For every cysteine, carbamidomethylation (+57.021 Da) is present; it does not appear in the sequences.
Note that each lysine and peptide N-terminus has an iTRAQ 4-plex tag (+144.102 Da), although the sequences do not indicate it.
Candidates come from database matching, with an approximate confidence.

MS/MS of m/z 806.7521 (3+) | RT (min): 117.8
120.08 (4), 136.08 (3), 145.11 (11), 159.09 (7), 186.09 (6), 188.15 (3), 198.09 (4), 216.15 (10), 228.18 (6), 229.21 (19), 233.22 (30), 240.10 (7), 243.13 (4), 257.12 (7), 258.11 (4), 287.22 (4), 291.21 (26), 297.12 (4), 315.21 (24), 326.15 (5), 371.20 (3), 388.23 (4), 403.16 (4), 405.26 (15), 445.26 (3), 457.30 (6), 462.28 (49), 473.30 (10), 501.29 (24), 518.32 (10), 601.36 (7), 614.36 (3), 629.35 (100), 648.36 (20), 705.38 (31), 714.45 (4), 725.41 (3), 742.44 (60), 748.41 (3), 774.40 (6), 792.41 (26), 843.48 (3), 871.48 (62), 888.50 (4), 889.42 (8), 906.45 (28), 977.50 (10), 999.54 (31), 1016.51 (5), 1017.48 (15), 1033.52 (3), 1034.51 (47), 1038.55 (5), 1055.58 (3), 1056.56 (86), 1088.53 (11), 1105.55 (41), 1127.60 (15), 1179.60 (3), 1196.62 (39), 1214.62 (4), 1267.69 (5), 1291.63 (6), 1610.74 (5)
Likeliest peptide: AVWQLEQGASVAGANSGWGNK
Reliability: 99%
Other contenders: none close
Chemical formula: C101[13C]6H164N30[15N]2O32 | Precursor error: +0.5 ppm | Cleavages seen: 20 of 20 | Precursor neutral mass: 2417.234 Da | Order not fixed by the main ion series: none
Labelled peaks: 145.11: whole tag; 159.09: imm(W); 186.09: internal QG; 188.15: a1; 216.15: b1; 240.10: internal EQ-18; 243.13: internal LE; 257.12: internal QGA; 258.11: internal EQ; 287.22: a2; 291.21: y1; 315.21: b2; 388.23: y2-17; 405.26: y2; 445.26: y3-17; 462.28: y3; 473.30: a3; 501.29: b3; 601.36: a4; 629.35: b4; 648.36: y4; 705.38: y5; 725.41: b5-17; 742.44: b5; 792.41: y6; 843.48: a6; 871.48: b6; 889.42: y7-17; 906.45: y7; 977.50: y8; 999.54: b7; 1016.51: y9-18; 1017.48: y9-17; 1034.51: y9; 1038.55: b8-18; 1056.56: b8; 1088.53: y10-17; 1105.55: y10; 1127.60: b9; 1196.62: b10-18; 1214.62: b10

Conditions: Sample from Neisseria gonorrhoeae. Experimental condition: material: cells; medium: GC agar; time: 20 h growth; extract: whole-cell lysate, tryptic peptides; itraq channels: reference strain ATCC 49226 (114) and three cephalosporin-resistant clinical isolates (115, 116, 117). The proteins had been digested by trypsin. Data acquired on Q Exactive.